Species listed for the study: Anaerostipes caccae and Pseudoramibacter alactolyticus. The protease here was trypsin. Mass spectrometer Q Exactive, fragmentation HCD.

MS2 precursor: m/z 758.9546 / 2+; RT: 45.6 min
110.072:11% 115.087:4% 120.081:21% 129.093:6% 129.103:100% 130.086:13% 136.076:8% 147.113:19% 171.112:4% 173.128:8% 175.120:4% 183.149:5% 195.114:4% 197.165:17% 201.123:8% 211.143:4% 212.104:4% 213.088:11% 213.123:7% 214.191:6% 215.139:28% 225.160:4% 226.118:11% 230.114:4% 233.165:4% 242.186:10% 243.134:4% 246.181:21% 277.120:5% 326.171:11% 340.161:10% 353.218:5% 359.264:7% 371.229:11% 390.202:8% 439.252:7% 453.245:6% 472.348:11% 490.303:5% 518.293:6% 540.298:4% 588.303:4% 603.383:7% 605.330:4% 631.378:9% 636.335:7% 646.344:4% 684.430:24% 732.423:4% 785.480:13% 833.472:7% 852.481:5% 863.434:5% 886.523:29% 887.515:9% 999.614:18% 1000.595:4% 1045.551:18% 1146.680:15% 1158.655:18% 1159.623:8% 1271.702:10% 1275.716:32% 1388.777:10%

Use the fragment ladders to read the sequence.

Converting the precursor at m/z 758.9546 (2+) to neutral mass gives 1515.895 Da.

The y-ion series, read from the C-terminus, with a start of 19.018 (water plus a proton):
y1 147.113: +128.095 = K
y2 246.181: +99.068 = V
y3 359.264: +113.083 = L/I
y4 472.348: +113.084 = L/I
y6 684.430: +212.082 = a gap that may be D + P (this step gives no order)
y7 785.480: +101.050 = T
y8 886.523: +101.043 = T
y9 999.614: +113.091 = L/I
y10 1146.680: +147.066 = F
y11 1275.716: +129.036 = E
Final y -> MH+: 241.19 = a gap that may be K + L/I (this step gives no order)

b fragments, read from the N-terminus, starting with one proton (1.007):
b2 242.186: +241.179 = a gap that may be K + L/I (this step gives no order)
b3 371.229: +129.043 = E
b4 518.293: +147.064 = F
b5 631.378: +113.085 = L/I
b6 732.423: +101.045 = T
b7 833.472: +101.049 = T
b9 1045.551: +212.079 = a gap that may be D + P (this step gives no order)
b11 1271.702: +226.151 = perhaps L/I + L/I
From the last b ion up to MH+ less water: 227.19 = a gap that this step does not resolve

Combined: <241.179>EFLTT<212.079>LLVK. These steps give only the mass of each gap. Each L may be isoleucine.

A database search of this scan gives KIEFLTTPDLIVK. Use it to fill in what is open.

- KI: calculated 241.179, observed 241.179
- PD: calculated 212.080, observed 212.079
The whole peptide comes to 1515.891 Da, against 1515.895 measured.

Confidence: 0.99
Assigned peaks:
  147.11 y1
  246.18 y2
  359.26 y3
  472.35 y4
  684.43 y6
  785.48 y7
  886.52 y8
  999.61 y9
  1146.68 y10
  1275.72 y11
  1388.78 y12
  242.19 b2
  371.23 b3
  518.29 b4
  631.38 b5
  732.42 b6
  833.47 b7
  1045.55 b9
  1158.66 b10
  1271.70 b11
  129.10 y1-H2O
  130.09 y1-NH3
  225.16 b2-NH3
  353.22 b3-H2O
  214.19 a2
  490.30 a4
  603.38 a5
  213.09 int(PD)
  215.14 int(LT)
  243.13 int(IE)
  277.12 int(EF)
  326.17 int(PDL)
  390.20 int(IEF)
  439.25 int(PDLI)
  120.08 imm F